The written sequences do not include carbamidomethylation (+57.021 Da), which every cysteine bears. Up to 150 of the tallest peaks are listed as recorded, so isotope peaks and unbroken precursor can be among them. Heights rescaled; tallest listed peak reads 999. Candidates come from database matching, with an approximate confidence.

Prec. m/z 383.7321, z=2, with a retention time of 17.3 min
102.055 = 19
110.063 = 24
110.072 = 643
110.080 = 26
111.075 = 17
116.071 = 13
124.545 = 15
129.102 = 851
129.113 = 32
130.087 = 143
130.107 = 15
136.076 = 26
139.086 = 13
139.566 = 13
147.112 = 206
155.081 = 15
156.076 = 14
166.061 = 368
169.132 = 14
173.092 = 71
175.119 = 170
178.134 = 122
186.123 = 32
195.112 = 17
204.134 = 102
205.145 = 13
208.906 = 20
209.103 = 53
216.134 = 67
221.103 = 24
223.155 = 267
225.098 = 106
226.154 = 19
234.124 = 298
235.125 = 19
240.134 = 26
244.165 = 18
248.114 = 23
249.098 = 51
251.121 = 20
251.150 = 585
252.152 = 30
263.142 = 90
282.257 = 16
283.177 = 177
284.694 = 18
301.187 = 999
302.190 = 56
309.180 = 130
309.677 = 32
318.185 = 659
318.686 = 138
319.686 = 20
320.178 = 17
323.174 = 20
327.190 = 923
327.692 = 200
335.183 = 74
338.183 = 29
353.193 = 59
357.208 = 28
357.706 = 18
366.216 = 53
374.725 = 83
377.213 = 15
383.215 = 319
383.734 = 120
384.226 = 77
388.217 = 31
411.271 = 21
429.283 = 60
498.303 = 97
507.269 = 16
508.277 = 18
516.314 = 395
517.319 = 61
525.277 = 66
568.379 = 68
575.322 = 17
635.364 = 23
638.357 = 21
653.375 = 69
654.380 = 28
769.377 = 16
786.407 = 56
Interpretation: LHSKPGK [99%]
Theoretical neutral mass: 765.4497 Da; Bonds covered: 6 of 6; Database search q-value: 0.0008; Source protein: Rab11 family-interacting protein 5 (RAB11FIP5, Q9BXF6); Position in protein: 148-154; Taxon: Homo sapiens
Explained peaks: immonium H = 110.072, immonium H isotope = 111.075, y1-H2O = 129.102, y1-NH3 = 130.087, y1-H2O isotope = 130.107, y1 = 147.112, int(PG) = 155.081, y2-H2O = 186.123, y2 = 204.134, int(SK) = 216.134, a2 = 223.155, int(HS) = 225.098, int(KP) = 226.154, b2 = 251.150, b2 isotope = 252.152, y3-H2O = 283.177, y3 = 301.187, y3 isotope = 302.190, y6-H2O++ = 318.185, y6-H2O++ isotope = 318.686, y6++ = 327.190, y6++ isotope = 327.692, int(HSK-H2O) = 335.183, b3 = 338.183, int(HSK) = 353.193, p-H2O++ = 374.725, p++ = 383.734, y4-H2O = 411.271, y4 = 429.283, y5-H2O = 498.303, y5 = 516.314, y5 isotope = 517.319, y6-H2O = 635.364, y6 = 653.375, y6 isotope = 654.380

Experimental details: The sample comes from Homo sapiens. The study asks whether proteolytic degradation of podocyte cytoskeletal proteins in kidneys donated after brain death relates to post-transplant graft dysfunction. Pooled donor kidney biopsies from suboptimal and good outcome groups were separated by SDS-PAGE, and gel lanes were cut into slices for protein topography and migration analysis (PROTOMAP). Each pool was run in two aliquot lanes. Recorded for this sample: run type: fraction series; material: kidney cortex biopsy, pooled; fraction: gel slice 10. For digestion, trypsin was used. Spectra from Q Exactive HF.